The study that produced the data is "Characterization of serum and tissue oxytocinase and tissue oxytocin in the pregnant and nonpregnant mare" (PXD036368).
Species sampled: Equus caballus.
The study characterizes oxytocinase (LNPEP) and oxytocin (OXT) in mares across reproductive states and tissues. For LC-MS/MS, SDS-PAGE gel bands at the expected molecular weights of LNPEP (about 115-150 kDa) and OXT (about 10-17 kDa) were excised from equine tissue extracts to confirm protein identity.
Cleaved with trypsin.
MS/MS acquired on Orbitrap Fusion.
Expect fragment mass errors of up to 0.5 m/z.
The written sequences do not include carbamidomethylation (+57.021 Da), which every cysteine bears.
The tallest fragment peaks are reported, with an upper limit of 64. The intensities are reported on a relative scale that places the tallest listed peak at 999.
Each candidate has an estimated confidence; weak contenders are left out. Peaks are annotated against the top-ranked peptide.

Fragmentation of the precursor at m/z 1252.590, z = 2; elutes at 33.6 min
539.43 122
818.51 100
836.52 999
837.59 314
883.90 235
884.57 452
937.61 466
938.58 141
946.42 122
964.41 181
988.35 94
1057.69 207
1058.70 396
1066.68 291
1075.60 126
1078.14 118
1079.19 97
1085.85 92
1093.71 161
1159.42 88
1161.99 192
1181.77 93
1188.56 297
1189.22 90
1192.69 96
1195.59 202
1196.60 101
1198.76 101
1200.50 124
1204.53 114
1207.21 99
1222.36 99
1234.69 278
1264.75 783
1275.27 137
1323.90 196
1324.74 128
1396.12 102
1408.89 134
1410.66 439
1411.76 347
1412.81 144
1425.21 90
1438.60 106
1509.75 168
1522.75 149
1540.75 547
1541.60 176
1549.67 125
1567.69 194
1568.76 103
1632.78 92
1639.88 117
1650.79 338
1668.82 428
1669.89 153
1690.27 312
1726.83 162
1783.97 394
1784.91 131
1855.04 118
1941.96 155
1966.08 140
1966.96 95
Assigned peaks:
539.43  y(5)
836.52  y(8) +PSI
937.61  y(9) +T
1066.68  y(10) +Q[+0.9840]
1195.59  y(11) +E
1324.74  y(12) +E
1411.76  y(13) +S
1540.75  y(14) +E
1639.88  y(15) +V
1726.83  y(16) +S
1783.97  y(17) +G
1855.04  y(18) +A
1941.96  y(19) +S
1057.69  y(21)++ +AT
964.41  b(11)
1093.71  b(12) +E
1438.60  b(15) +SEE
1567.69  b(16) +Q[+0.9840]
1668.82  b(17) +T
1966.08  b(20) +PSI
818.51  y(8)-H2O
1522.75  y(14)-H2O
1075.60  b(12)-H2O
1549.67  b(16)-H2O
1650.79  b(17)-H2O
837.59  y(8) iso1
938.58  y(9) iso1
1196.60  y(11) iso1
1412.81  y(13) iso1
1541.60  y(14) iso1
1568.76  b(16) iso1
1669.89  b(17) iso1
1784.91  y(17) iso1
1966.96  b(20) iso1
Possible identities: {"VSFGATSAGSVESEEQ[+0.9840]TPSISGTFK": "99%"}
Elemental formula: C107H166N26O43
Calculated monoisotopic mass: 2503.1602 Da
Intensity explained: 57%
Cleavages seen: 14 of 24
From protein: protein-glutamine gamma-glutamyltransferase (TGM3, F6YMM5)
Location: 465-489
Protein's organism: Equus caballus